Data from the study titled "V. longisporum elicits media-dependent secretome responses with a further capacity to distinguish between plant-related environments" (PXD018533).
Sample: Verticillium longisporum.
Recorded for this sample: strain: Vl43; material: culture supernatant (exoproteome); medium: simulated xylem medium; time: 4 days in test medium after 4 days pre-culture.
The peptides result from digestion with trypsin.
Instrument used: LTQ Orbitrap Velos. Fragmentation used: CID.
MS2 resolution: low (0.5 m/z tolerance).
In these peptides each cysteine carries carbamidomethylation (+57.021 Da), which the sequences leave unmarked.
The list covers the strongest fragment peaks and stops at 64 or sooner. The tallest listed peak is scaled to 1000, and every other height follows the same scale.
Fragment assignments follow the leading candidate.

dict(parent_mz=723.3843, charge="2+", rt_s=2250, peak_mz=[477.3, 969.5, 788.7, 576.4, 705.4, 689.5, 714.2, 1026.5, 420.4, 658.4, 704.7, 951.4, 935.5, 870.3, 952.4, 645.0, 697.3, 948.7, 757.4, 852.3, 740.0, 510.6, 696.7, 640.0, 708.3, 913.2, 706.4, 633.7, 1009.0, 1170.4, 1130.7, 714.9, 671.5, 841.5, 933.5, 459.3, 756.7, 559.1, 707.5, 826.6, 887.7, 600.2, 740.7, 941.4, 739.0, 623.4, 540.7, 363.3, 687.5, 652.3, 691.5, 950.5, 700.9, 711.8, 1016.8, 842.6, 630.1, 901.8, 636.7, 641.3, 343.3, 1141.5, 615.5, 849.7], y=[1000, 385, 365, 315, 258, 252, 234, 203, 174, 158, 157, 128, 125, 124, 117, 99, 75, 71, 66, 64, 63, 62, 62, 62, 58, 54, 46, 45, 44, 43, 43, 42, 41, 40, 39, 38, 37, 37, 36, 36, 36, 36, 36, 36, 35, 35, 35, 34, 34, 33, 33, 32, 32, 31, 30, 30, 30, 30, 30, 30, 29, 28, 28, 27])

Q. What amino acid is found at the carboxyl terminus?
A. R = arginine.

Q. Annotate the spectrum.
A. 363.3 y3, 420.4 y4, 459.3 y5-H2O, 477.3 y5, 576.4 y6, 641.3 b6-NH3, 658.4 b6, 689.5 y7, 714.2 p-H2O²⁺, 757.4 b7, 788.7 y8, 870.3 b8, 951.4 b9-H2O, 969.5 b9, 1026.5 b10, 1130.7 y11

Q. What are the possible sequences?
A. SEVNDIVLVGGSTR
Est. probability: 99%

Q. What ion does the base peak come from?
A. Ion: y5. m/z: 477.3. Corresponds to the last 5 residues (GGSTR), charge 1+.

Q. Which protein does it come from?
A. Endoplasmic reticulum chaperone BiP (BN1723_008495, A0A0G4KGF7), residues 365 to 378; number of other genes with the same peptide: 1.